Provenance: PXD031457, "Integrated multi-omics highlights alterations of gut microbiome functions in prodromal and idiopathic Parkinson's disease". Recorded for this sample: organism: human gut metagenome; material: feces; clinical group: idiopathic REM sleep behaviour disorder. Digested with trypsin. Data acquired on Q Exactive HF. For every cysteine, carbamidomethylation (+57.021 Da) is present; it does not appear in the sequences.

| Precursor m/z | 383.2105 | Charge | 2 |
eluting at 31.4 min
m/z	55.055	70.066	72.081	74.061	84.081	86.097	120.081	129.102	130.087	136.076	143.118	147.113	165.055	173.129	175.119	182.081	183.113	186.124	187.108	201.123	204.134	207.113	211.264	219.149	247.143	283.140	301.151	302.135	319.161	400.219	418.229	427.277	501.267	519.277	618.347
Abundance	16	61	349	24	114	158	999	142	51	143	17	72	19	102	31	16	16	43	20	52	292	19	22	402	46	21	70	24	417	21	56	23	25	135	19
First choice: FVTVN[Deamidated]GK - almost certain, 99%
Chemical formula: C35H56N8O11 | Monoisotopic mass: 764.4069 Da | Precursor mass error: -0.5 ppm | Cleavages seen: 6 of 6 | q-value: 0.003 | Neutral mass: 764.406 Da
Identified fragments: 147.11 [y1], 204.13 [y2], 319.16 [y3], 418.23 [y4], 519.28 [y5], 618.35 [y6], 247.14 [b2], 129.10 [y1-18], 130.09 [y1-17], 186.12 [y2-18], 187.11 [y2-17], 301.15 [y3-18], 302.14 [y3-17], 400.22 [y4-18], 501.27 [y5-18], 219.15 [a2], 173.13 [VT-28 internal], 183.11 [VT-18 internal], 201.12 [VT internal], 72.08 [immonium V], 74.06 [immonium T], 84.08 [immonium K-17], 120.08 [immonium F]